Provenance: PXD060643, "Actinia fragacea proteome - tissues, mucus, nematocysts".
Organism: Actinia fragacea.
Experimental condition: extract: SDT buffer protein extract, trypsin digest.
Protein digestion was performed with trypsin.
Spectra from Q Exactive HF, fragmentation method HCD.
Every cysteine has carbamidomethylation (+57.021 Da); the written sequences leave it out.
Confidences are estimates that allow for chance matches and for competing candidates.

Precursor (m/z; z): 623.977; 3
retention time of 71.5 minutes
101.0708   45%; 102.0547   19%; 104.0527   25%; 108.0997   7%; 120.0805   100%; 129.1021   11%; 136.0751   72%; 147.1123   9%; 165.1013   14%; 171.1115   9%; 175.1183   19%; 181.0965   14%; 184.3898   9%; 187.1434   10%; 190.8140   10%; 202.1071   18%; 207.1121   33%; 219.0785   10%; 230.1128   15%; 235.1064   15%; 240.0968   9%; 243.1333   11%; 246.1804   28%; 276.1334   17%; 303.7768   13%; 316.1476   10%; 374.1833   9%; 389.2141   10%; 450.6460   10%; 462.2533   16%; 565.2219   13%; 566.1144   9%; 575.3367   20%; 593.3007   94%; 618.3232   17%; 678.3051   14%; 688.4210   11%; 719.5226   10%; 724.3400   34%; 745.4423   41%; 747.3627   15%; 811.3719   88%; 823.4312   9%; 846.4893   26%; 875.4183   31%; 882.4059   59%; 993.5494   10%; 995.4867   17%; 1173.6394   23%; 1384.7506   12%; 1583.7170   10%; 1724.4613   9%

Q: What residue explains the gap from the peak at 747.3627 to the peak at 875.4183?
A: The distance between the peaks is 128.0556, which fits the residue mass of glutamine (Q), 128.0586.

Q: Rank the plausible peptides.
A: FQTQLEQLASMGFVDR
ID confidence: 0.99
Competing matches: none

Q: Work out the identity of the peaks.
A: imm Q at 101.0708; imm E at 102.0547; imm M at 104.0527; imm F at 120.0805; y1 at 175.1183; int SM at 219.0785; int QT at 230.1128; int LE at 243.1333; b2 at 276.1334; y3 at 389.2141; y5 at 593.3007; b5 at 618.3232; y6 at 724.3400; b6 at 747.3627; y7 at 811.3719; b7 at 875.4183; y8 at 882.4059; y9 at 995.4867

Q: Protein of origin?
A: Ubiquilin (LOC116300096, A0A6P8IDY6, Actinia tenebrosa), residues 548 to 563.

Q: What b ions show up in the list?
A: b2, b5, b6 and b7.

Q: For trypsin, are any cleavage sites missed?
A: No missed cleavages.